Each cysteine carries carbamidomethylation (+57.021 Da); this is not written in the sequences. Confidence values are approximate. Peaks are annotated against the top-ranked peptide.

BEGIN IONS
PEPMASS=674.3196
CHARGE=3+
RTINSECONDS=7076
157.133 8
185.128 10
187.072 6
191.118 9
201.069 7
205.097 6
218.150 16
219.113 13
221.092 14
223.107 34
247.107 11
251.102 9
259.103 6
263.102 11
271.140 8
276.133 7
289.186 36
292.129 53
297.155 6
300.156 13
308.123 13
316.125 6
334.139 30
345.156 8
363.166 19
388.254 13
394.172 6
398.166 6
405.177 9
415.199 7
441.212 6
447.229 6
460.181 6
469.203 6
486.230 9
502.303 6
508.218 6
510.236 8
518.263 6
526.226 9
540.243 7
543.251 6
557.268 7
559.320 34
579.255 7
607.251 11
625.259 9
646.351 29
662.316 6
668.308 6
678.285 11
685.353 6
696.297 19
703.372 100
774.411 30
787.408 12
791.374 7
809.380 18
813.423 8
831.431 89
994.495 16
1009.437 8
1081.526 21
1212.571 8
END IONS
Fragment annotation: {"218.150": "y2 +AK", "289.186": "y3 +A", "388.254": "y4 +V", "502.303": "y5 +N", "559.320": "y6 +G", "646.351": "y7 +S", "703.372": "y8 +G", "774.411": "y9 +A", "831.431": "y10 +G", "994.495": "y11 +Y", "1081.526": "y12 +S", "1212.571": "y13 +M", "292.129": "b3 +SGF", "363.166": "b4 +A", "510.236": "b5 +F", "625.259": "b6 +D", "696.297": "b7 +A", "809.380": "b8 +L", "813.423": "y10-18", "345.156": "b4-18", "607.251": "b6-18", "678.285": "b7-18", "791.374": "b8-18", "1009.437": "b10-18", "668.308": "a7", "157.133": "internal AL-28", "185.128": "internal AL", "187.072": "internal DA", "191.118": "internal FA-28", "205.097": "internal GF", "219.113": "internal FA", "221.092": "internal YG", "223.107": "internal SY-28", "251.102": "internal SY", "259.103": "internal SGN", "263.102": "internal FD", "271.140": "internal GNV", "276.133": "internal GFA", "300.156": "internal DAL", "308.123": "internal SYG", "316.125": "internal GSGN", "334.139": "internal AFD", "405.177": "internal AFDA"}
Peptide call: SGFAFDALMSYGAGSGNVAAK
Chance of being right: 99%
Not ruled out: none close
Formula: C89H133N23O29S
Calculated mass: 2019.9360 Da
Explained intensity: 84%
From protein: DUF2125 domain-containing protein (SPO3441, Q5LMX1)
Precursor neutral mass: 2019.937 Da

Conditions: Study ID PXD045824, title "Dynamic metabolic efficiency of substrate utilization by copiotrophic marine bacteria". Organisms in this study: Alteromonas macleodii and Ruegeria pomeroyi DSS-3. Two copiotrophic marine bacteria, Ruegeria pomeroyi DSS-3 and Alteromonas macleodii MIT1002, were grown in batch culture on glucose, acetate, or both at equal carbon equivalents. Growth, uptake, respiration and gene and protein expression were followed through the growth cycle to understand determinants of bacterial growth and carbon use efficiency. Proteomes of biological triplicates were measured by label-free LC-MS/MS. The sample: strain: DSS-3; material: cells; medium: acetate. The proteins were cleaved with trypsin. Instrument = Orbitrap Fusion.